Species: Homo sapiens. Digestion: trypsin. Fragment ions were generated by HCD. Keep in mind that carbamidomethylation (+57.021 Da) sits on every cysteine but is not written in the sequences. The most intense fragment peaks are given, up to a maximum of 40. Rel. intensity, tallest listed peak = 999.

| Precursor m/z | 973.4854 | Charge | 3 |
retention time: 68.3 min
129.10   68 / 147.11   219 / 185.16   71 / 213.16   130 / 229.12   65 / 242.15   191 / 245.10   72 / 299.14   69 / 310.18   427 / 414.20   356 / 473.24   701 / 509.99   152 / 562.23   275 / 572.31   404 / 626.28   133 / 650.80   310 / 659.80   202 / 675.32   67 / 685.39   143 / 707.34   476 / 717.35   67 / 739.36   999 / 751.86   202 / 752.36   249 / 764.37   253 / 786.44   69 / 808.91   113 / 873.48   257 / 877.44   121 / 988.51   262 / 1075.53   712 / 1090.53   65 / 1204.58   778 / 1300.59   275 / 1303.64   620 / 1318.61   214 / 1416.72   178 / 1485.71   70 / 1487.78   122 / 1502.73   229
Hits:
1. LQGDPDLPM(ox)SFTLAIVESDSTIVYYK, very high
Modified residues: oxidation on M9; Matched intensity: 75%; Cleavages seen: 18 of 25; Protein's organism: Homo sapiens; Residues whose order the peaks leave open: L1-Q2, G3-D4, P5-D6, P8-T12
Ion assignments: 147.11 -> y1, 310.18 -> y2, 473.24 -> y3, 572.31 -> y4, 685.39 -> y5, 786.44 -> y6, 873.48 -> y7, 988.51 -> y8, 1075.53 -> y9, 1204.58 -> y10, 1303.64 -> y11, 1416.72 -> y12, 1487.78 -> y13, 1090.53 -> y19 2+, 242.15 -> b2, 414.20 -> b4, 626.28 -> b6, 739.36 -> b7, 1318.61 -> b12, 1502.73 -> b14, 129.10 -> y1-H2O, 1300.59 -> b12-H2O, 1485.71 -> b14-NH3, 185.16 -> internal-IV-CO, 213.16 -> internal-IV, 229.12 -> internal-DL, 245.10 -> internal-PM(ox)